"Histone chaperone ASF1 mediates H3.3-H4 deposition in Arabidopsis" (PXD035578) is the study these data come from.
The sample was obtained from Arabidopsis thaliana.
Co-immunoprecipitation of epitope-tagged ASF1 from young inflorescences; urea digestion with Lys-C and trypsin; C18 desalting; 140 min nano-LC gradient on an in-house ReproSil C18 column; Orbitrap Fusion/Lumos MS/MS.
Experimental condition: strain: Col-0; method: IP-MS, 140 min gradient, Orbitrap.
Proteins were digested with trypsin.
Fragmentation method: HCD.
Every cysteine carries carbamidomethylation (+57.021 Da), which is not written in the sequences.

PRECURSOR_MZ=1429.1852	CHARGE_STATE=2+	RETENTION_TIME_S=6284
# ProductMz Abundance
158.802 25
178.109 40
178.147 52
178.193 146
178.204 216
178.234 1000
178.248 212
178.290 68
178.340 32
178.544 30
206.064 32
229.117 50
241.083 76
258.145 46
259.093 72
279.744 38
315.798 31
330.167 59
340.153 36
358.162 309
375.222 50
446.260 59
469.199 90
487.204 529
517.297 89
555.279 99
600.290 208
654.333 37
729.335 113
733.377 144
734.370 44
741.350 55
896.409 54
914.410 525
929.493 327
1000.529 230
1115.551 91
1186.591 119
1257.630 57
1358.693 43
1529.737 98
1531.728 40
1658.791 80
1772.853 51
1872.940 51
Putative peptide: [Acetyl]-SEVEIENAATIEGNTAADAPVTDAAVEK
Estimated confidence: firm
Precursor mass error: +1.6 ppm
Share of listed intensity explained: 63%
Bonds covered: 19 of 27
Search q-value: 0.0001
Neutral mass: 2856.356 Da
Order not fixed by the main ion series: S1-E2, N7-A8, T10-I11, G13-N14, P20-V21, T22-D23, V26-K28
Assigned peaks: y3 at 375.222, y4 at 446.260, y5 at 517.297, y7 at 733.377, y9 at 929.493, y10 at 1000.529, y11 at 1115.551, y12 at 1186.591, y13 at 1257.630, y14 at 1358.693, y16 at 1529.737, y17 at 1658.791, y19 at 1872.940, b2 at 259.093, b3 at 358.162, b4 at 487.204, b5 at 600.290, b6 at 729.335, b8 at 914.410, y2-H2O at 258.145, b2-H2O at 241.083, b3-H2O at 340.153, b4-H2O at 469.199, b8-H2O at 896.409, a3 at 330.167, internal EV at 229.117, internal PVTDAA at 555.279